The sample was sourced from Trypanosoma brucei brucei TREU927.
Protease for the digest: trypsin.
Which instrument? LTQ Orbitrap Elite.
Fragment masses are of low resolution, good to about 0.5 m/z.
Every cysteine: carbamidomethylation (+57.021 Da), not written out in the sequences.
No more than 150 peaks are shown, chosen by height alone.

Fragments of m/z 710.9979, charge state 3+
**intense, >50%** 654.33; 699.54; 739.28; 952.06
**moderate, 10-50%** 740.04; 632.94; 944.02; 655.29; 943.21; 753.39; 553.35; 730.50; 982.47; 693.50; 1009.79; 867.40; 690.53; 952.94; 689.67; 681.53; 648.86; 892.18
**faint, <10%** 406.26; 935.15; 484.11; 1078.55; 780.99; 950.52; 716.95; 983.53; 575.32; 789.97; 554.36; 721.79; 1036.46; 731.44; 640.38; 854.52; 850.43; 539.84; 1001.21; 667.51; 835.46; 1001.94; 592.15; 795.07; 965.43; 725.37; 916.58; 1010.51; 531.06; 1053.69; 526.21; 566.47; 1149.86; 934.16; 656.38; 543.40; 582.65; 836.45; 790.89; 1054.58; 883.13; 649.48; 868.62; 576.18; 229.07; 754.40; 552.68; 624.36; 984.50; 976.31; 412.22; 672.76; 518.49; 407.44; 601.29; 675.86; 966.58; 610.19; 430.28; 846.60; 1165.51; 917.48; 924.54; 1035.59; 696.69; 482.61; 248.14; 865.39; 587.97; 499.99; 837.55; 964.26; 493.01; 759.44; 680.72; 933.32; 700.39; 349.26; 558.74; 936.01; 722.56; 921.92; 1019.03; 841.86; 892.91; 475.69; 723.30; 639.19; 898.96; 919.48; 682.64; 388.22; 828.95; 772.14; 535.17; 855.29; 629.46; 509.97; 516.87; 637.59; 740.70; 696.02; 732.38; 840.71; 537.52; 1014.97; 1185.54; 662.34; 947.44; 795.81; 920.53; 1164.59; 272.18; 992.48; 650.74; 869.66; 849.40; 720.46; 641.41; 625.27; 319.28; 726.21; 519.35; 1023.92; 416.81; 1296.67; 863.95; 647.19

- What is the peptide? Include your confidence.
  1) LDADKYEDQADNVTFGTTK: 0.99

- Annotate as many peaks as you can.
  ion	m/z
y2	248.14
y3	349.26
y4	406.26
y5	553.35
y6	654.33
y7	753.39
y8	867.40
y9	982.47
y12	1296.67
y12^2	648.86
y17^2	952.06
y18^2	1009.79
b2	229.07
b7	835.46
b8	950.52
b9	1078.55
b10^2	575.32
b11^2	632.94
b12^2	689.67
b13^2	739.28
b14^2	789.97
b16^2	892.18
y4-18	388.22
b13-18^2	730.50
b14-18^2	780.99
y5 isotope	554.36
y6 isotope	655.29
y7 isotope	754.40
y9 isotope	983.53

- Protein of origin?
  Uncharacterized protein (Tb11.47.0024, Q387C7), residues 748 to 766.